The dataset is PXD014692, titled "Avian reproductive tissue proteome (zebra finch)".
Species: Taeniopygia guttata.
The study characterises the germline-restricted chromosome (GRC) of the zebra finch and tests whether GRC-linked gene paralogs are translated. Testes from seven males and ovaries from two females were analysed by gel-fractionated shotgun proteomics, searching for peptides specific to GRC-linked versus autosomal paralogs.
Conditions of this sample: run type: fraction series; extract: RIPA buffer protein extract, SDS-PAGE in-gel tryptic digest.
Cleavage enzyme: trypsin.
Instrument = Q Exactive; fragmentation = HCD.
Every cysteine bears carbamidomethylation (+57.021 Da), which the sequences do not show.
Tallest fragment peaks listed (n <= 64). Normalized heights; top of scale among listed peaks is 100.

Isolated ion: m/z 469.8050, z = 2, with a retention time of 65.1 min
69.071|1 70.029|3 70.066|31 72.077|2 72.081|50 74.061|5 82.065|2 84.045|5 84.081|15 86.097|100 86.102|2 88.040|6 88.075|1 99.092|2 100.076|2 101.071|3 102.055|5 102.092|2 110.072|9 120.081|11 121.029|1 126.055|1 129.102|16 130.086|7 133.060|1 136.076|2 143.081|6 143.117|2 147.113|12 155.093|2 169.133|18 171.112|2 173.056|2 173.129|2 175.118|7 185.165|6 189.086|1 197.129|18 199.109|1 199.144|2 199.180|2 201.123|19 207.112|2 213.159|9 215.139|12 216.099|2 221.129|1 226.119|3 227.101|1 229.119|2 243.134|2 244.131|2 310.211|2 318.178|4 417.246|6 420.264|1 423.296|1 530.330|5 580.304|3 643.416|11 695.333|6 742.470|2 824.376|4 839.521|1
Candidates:
#1 VPIVIVGNK: 0.99
Modified residues: none | Calculated monoisotopic mass: 937.5961 Da | Share of listed intensity explained: 65% | Precursor neutral mass: 937.595 Da
Annotation: {"imm(P)": 70.066, "imm(V)": 72.081, "imm(K-NH3)": 84.081, "imm(L/I)": 86.097, "y(1)-H2O": 129.102, "y(1)-NH3": 130.086, "y(1)": 147.113, "a(2)": 169.133, "internal IV-CO": 185.165, "b(2)": 197.129, "internal IV": 213.159, "y(2)-NH3": 244.131, "b(3)": 310.211, "y(3)": 318.178, "y(4)": 417.246, "internal PIVI": 423.296, "y(5)": 530.330}